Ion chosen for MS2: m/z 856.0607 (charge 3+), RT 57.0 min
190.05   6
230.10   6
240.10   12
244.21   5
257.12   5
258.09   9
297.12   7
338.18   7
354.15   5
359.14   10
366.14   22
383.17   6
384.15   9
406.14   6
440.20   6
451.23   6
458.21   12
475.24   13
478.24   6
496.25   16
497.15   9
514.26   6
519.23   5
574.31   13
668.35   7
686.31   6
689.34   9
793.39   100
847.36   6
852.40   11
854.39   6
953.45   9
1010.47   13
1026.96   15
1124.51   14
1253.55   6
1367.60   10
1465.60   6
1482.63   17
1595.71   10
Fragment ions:
mz,ion
338.18,y2 +YR
475.24,y3 +H
574.31,y4 +V
689.34,y5 +D
852.40,y6 +Y
953.45,y7 +T
1010.47,y8 +G
1124.51,y9 +N
1253.55,y10 +E
1367.60,y11 +N
1482.63,y12 +D
1595.71,y13 +I
1026.96,y17^2
257.12,b2 +QQ
514.26,b5 +GSI
1465.60,y12-17
240.10,b2-17
297.12,b3-17
383.17,b4-18
384.15,b4-17
496.25,b5-18
854.39,b8-18
230.10,int(PC(cam)-28)
258.09,int(PC(cam))
359.14,int(PC(cam)T)
458.21,int(SIPC(cam))
686.31,int(PC(cam)TVID)
Ranked matches:
  QQGSIPC(cam)TVIDNENGTYDVHYR 0.99
Modified residues: carbamidomethylation on C7
Elemental formula: C108H164N32O39S
Calculated monoisotopic mass: 2565.1554 Da
Error: +1.9 ppm
Intensity explained: 58%
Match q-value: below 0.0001
Protein match: Filamin 2, putative (EHI_104630, C4LZ72)
Neutral mass: 2565.160 Da
Order not fixed by the main ion series: G3-I5, P6-V9, Y21-R22

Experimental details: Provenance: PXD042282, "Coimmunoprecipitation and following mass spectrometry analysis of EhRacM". Organism(s): Entamoeba histolytica HM-1:IMSS. Conditions of this sample: strain: HM-1:IMSS; material: trophozoites; genotype: HA-EhRacM overexpression; treatment: DSP crosslinking; medium: BIS medium; extract: anti-HA co-immunoprecipitation eluate. The enzyme used for digestion was trypsin. Mass spectrometer used: Orbitrap Fusion Lumos.